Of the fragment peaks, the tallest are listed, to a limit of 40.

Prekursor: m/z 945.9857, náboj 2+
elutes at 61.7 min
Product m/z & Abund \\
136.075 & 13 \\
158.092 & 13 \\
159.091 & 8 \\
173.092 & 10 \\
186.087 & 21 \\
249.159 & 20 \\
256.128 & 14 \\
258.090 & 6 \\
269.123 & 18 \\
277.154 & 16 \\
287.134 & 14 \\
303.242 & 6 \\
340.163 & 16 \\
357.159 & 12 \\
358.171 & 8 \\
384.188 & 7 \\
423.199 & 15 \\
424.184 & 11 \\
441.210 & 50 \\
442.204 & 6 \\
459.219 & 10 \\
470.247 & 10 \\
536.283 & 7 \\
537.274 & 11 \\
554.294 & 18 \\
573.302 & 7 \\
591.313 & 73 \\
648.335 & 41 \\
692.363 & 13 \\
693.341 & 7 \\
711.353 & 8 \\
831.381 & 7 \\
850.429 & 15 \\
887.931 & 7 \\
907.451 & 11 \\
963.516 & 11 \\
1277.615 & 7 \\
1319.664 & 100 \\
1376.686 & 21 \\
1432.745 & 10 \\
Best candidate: [+57.0215]-GATATLPC[+57.0215]VLGTTPPSYK
Confidence: more likely than not
Other possibilities: n/a
Neutral mass: 1889.957 Da
Fragment matches:
* 1319.664 = y_12
* 591.313 = y_5
* 441.210 = b_5-18
* 186.087 = b_2
* 554.294 = b_6-18
* 269.123 = b_3-18
* 340.163 = b_4-18
* 850.429 = y_8
* 287.134 = b_3
* 692.363 = y_6
* 158.092 = a_2
* 136.075 = imm Y
* 357.159 = internal PC[+57.0215]V
* 963.516 = y_9
* 173.092 = internal AT
* 459.219 = b_5
* 1432.745 = y_13
* 358.171 = b_4
* 573.302 = y_5-18
* 258.090 = internal PC[+57.0215]

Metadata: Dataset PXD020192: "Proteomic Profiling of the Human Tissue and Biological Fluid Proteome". Species of origin: Homo sapiens. Proteolysis was carried out with trypsin. Data were collected with HCD fragmentation on Q Exactive HF.